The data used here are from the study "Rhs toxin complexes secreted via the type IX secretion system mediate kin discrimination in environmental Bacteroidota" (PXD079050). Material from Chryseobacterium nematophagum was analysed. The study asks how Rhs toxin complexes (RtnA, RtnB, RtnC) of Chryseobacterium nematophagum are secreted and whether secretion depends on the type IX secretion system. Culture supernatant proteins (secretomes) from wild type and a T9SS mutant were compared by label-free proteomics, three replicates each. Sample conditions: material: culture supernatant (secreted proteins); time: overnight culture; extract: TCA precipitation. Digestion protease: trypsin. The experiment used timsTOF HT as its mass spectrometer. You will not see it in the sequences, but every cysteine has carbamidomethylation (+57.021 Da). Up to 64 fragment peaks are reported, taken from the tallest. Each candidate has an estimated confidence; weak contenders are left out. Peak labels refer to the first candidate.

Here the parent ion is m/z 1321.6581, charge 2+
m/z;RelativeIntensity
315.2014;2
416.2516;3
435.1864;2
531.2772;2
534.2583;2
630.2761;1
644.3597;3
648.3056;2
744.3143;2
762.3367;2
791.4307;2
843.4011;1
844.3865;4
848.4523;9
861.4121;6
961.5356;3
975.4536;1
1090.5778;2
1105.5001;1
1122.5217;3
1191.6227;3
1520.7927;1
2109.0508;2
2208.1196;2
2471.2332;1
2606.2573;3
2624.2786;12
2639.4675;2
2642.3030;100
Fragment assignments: [(315.2014, "y3 +PAK"), (416.2516, "y4 +T"), (531.2772, "y5 +D"), (644.3597, "y6 +L"), (791.4307, "y7 +F"), (848.4523, "y8 +G"), (961.5356, "y9 +L"), (1090.5778, "y10 +E"), (1191.6227, "y11 +T"), (1520.7927, "y14 +TDL"), (2109.0508, "y19"), (2208.1196, "y20 +V"), (435.1864, "b4"), (534.2583, "b5 +V"), (648.3056, "b6 +N"), (762.3367, "b7 +N"), (861.4121, "b8 +V"), (975.4536, "b9 +N"), (1122.5217, "b10 +F"), (843.4011, "b8-H2O"), (844.3865, "b8-NH3"), (1105.5001, "b10-NH3"), (2642.3030, "prec")]
Candidate sequences:
#1 ATFDVNNVNFTDLTELGFLDTPAK (confident, 99%)
Theoretical neutral mass: 2641.2912 Da
Mass error: +4.0 ppm
Matched intensity: 89%
Taxon: Chryseobacterium nematophagum
Residues whose order the peaks leave open: A1-D4, T11-L13, P22-K24